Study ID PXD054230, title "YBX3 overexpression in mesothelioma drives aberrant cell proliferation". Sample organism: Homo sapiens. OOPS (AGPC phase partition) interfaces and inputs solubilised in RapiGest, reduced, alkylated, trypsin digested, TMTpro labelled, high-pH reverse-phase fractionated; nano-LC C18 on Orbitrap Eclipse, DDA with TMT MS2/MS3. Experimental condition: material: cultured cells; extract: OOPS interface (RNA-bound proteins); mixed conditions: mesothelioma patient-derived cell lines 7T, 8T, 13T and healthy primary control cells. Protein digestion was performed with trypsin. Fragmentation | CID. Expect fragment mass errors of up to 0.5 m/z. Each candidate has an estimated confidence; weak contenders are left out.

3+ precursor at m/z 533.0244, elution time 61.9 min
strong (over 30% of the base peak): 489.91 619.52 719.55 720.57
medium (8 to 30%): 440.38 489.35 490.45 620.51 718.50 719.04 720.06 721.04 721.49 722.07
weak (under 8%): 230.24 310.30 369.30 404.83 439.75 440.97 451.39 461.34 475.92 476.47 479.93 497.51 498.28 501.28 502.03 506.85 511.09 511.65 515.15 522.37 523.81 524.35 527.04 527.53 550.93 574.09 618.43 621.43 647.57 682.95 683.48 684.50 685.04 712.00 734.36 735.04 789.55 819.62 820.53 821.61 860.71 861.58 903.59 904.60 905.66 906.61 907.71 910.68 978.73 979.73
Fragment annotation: y1 451.39; y3 619.52; y4 718.50; y5 789.55; y6 860.71; b1(2+) 369.30; b2(2+) 404.83; b3(2+) 440.38; b4 978.73; b4(2+) 489.91; b6(2+) 574.09; y3 isotope 620.51; y6 isotope 861.58; b4 isotope 979.73
Suggested sequence: (tmtpro)-K(tmtpro)AAVPAK(tmtpro)
Reliability: 99%
Monoisotopic mass: 1596.0544 Da
Share of listed intensity explained: 46%
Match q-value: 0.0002
From protein: Nucleolar and coiled-body phosphoprotein 1 (NOLC1, Q14978)
Protein's organism: Homo sapiens
Neutral mass: 1596.051 Da
Order not shown by the fragments: P5-A6